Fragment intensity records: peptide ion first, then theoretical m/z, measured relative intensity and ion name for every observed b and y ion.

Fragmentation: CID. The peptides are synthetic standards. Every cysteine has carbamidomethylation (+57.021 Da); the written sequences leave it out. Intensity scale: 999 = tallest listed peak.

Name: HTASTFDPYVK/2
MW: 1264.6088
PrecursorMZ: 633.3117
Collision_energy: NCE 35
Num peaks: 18
239.114 90 b2
246.181 20 y2
310.151 10 b3
397.183 10 b4
429.193 20 b8 2+
498.231 30 b5
506.297 999 y4
510.725 10 b9 2+
564.782 10 y10 2+
621.324 40 y5
760.326 749 b7
768.393 50 y6
869.440 50 y7
956.472 80 y8
1020.442 50 b9
1027.510 300 y9
1119.510 50 b10
1128.557 90 y10

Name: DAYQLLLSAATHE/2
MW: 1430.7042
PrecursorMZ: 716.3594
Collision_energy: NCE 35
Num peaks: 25
285.119 110 y2
350.135 50 b3
364.682 10 y7 2+
386.167 130 y3
457.204 440 y4
478.193 80 b4
528.241 529 y5
541.796 40 y10 2+
591.277 330 b5
615.273 999 y6
623.327 240 y11 2+
642.833 330 b12 2+
658.846 100 y12 2+
704.361 370 b6
728.357 509 y7
817.445 749 b7
841.441 430 y8
904.477 460 b8
954.525 260 y9
975.515 180 b9
1046.552 200 b10
1082.584 120 y10
1147.599 140 b11
1245.647 20 y11
1284.658 190 b12

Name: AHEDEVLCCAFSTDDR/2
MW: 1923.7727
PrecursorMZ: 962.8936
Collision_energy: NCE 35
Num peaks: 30
290.146 120 y2
338.146 80 b3
405.173 50 y3
453.173 110 b4
506.221 80 y4
557.718 10 b9 2+
582.215 160 b5
593.253 400 y5
681.284 460 b6
740.321 330 y6
794.368 480 b7
811.358 240 y7
858.846 10 y14 2+
875.838 10 b15 2+
927.375 210 y15 2+
954.399 380 b8
971.389 210 y8
1114.429 200 b9
1131.419 909 y9
1185.466 240 b10
1244.503 999 y10
1332.535 430 b11
1343.572 300 y11
1419.567 90 b12
1472.615 160 y12
1520.615 30 b13
1587.641 190 y13
1635.641 180 b14
1716.684 350 y14
1750.668 100 b15

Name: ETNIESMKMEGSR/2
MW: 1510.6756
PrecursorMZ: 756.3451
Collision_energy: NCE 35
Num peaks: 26
231.098 20 b2
319.172 245 y3
345.140 102 b3
448.215 204 y4
458.225 102 b4
463.215 41 y8 2+
527.736 82 y9 2+
532.741 41 b9 2+
579.255 530 y5
584.278 184 y10 2+
587.267 82 b5
641.300 408 y11 2+
669.289 61 b12 2+
674.299 41 b6
691.824 550 y12 2+
707.350 489 y6
805.340 41 b7
838.391 245 y7
925.423 918 y8
933.435 20 b8
1054.466 999 y9
1064.475 102 b9
1167.550 143 y10
1193.518 163 b10
1281.593 41 y11
1337.571 41 b12

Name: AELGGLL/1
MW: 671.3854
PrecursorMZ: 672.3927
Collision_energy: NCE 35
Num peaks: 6
314.171 40 b3
359.229 40 y4
371.193 30 b4
428.214 120 b5
472.313 260 y5
541.298 999 b6

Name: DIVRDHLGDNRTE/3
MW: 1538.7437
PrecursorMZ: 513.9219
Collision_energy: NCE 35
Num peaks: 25
229.118 70 b2
249.108 20 y2
300.161 10 b5 2+
346.154 30 y6 2+
368.690 480 b6 2+
402.696 250 y7 2+
405.209 20 y3
425.233 380 b7 2+
453.743 200 b8 2+
471.225 190 y8 2+
484.288 80 b4
519.252 210 y4
528.739 20 y9 2+
568.278 30 b10 2+
599.315 90 b5
606.789 70 y10 2+
634.279 160 y5
646.329 60 b11 2+
656.324 729 y11 2+
691.301 999 y6
696.853 20 b12 2+
712.866 40 y12 2+
736.374 669 b6
804.385 170 y7
941.444 20 y8

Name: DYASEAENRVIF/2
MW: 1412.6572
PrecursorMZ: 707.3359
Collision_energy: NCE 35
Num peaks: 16
279.170 90 y2
518.720 190 b9 2+
566.209 20 b5
568.291 480 y10 2+
624.796 999 b11 2+
637.246 10 b6
648.383 20 y5
649.822 80 y11 2+
766.289 10 b7
777.425 20 y6
848.462 20 y7
977.505 10 y8
1036.433 60 b9
1064.537 10 y9
1135.574 380 y10
1248.585 30 b11

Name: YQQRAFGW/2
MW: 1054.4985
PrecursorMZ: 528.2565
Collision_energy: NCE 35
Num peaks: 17
205.097 457 y1
262.119 999 y2
292.129 86 b2
324.167 29 b5 2+
382.696 57 y6 2+
397.701 86 b6 2+
409.187 314 y3
420.188 86 b3
426.212 228 b7 2+
446.725 29 y7 2+
480.224 114 y4
576.289 29 b4
636.325 200 y5
647.326 143 b5
764.384 171 y6
794.394 314 b6
851.416 257 b7

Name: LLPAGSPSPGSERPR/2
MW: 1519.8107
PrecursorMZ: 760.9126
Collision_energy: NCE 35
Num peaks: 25
272.172 82 y2
399.714 20 y7 2+
428.273 133 y3
443.230 10 y8 2+
491.757 122 y9 2+
535.273 51 y10 2+
539.319 31 b6
557.315 10 y4
563.784 71 y11 2+
599.302 20 y12 2+
644.347 20 y5
647.829 999 y13 2+
701.369 20 y6
704.371 112 y14 2+
723.404 20 b8
798.422 92 y7
885.454 20 y8
964.510 20 b11
982.506 153 y9
1069.538 20 y10
1093.552 51 b12
1126.560 41 y11
1197.597 10 y12
1249.654 82 b13
1294.650 51 y13

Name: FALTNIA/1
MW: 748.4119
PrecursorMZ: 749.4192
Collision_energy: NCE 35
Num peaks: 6
332.197 10 b3
418.230 40 y4
433.245 30 b4
531.314 50 y5
547.287 130 b5
660.372 999 b6

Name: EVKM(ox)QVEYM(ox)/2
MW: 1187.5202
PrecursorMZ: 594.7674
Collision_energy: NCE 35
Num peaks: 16
229.118 20 b2
329.117 999 y2
357.213 20 b3
458.159 380 y3
480.712 110 y7 2+
504.249 50 b4
512.244 40 b8 2+
530.246 20 y8 2+
557.228 190 y4
632.307 160 b5
685.286 60 y5
731.376 260 b6
832.322 100 y6
860.418 280 b7
960.417 160 y7
1023.482 170 b8

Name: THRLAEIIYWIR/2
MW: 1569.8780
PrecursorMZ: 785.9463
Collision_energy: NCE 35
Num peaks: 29
239.114 70 b2
288.203 40 y2
354.693 30 b6 2+
395.215 180 b3
411.235 90 b7 2+
467.777 70 b8 2+
474.282 340 y3
496.782 60 y7 2+
508.299 50 b4
549.309 250 b9 2+
579.336 100 b5
588.842 20 y9 2+
637.346 340 y4
642.348 320 b10 2+
666.893 480 y10 2+
698.890 200 b11 2+
708.379 699 b6
735.422 390 y11 2+
750.430 330 y5
821.463 210 b7
863.514 889 y6
934.547 330 b8
992.556 320 y7
1063.594 559 y8
1097.610 769 b9
1176.678 999 y9
1283.690 300 b10
1332.779 20 y10
1396.774 460 b11